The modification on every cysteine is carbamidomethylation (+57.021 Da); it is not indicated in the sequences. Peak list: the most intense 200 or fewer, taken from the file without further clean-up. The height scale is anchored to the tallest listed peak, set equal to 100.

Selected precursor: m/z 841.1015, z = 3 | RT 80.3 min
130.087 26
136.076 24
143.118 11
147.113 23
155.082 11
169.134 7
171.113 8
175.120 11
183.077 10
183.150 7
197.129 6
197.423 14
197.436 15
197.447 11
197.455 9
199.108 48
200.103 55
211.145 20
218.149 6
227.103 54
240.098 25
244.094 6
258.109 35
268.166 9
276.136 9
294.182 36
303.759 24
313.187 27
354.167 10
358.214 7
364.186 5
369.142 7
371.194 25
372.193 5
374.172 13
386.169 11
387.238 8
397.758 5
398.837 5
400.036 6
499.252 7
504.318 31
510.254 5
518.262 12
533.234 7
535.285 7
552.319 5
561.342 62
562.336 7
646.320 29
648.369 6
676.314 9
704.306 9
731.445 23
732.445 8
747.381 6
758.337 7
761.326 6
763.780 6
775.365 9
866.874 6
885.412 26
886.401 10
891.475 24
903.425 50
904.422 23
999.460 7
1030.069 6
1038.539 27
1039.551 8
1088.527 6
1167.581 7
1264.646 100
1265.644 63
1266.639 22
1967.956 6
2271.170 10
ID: QEIFQEQLAAVPEFCGLGPLFK
Match confidence: very high
Also possible: none close
Mods: only the fixed ones; Molecular formula: C117H177N27O33S; Calculated mass: 2520.2723 Da; Error: +4.1 ppm; Cleavages seen: 15 of 21
Interpreted peaks: 147.113 [y1]; 294.182 [y2]; 504.318 [y4]; 561.342 [y5]; 731.445 [y7]; 891.475 [y8]; 1038.539 [y9]; 1167.581 [y10]; 1264.646 [y11]; 258.109 [b2]; 371.194 [b3]; 518.262 [b4]; 646.320 [b5]; 775.365 [b6]; 903.425 [b7]; 130.087 [y1-NH3]; 240.098 [b2-H2O]; 354.167 [b3-NH3]; 758.337 [b6-NH3]; 885.412 [b7-H2O]; 886.401 [b7-NH3]; 143.118 [internal AV-CO]; 155.082 [internal GP]; 169.134 [internal VP-CO]; 171.113 [internal AV]; 183.150 [internal PL-CO]; 197.129 [internal VP]; 199.108 [internal PE-CO]; 211.145 [internal PL]; 227.103 [internal PE]; 268.166 [internal AVP]; 276.136 [internal FQ]; 313.187 [internal QLA]; 358.214 [internal PLF]; 374.172 [internal PEF]; 386.169 [internal QEQ]; 499.252 [internal QEQL]; 533.234 [internal FQEQ]; 704.306 [internal PEFCGL]; 372.193 [b3 iso1]; 732.445 [y7 iso1]; 904.422 [b7 iso1]; 1039.551 [y9 iso1]; 1265.644 [y11 iso1]; 1266.639 [y11 iso2]

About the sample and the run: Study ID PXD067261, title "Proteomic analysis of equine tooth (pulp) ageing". The sample derives from Equus caballus. Experimental condition: material: dental pulp of cheek tooth; extract: guanidine hydrochloride extract. The enzyme used for digestion was trypsin. For these measurements the instrument was Q Exactive HF.